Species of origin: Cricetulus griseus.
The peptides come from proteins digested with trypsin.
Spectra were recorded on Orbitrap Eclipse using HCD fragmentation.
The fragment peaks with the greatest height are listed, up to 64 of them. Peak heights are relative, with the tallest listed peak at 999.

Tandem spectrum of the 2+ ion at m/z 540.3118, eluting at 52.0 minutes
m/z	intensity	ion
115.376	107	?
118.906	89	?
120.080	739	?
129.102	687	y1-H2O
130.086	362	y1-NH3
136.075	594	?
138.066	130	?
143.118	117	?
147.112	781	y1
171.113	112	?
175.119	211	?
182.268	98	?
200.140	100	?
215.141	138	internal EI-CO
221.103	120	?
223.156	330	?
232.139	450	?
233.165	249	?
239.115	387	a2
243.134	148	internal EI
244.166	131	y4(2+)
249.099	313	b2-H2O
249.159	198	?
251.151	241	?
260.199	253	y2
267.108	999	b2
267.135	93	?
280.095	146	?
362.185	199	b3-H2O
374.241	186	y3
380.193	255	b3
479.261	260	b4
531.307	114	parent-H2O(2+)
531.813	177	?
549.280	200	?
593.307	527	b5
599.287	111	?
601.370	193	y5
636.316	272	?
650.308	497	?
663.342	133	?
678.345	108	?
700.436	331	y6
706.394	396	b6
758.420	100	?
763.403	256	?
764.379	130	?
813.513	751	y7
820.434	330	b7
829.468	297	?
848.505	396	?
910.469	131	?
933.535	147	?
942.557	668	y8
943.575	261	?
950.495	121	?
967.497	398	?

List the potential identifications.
{"HEIVNINLK": "99%"}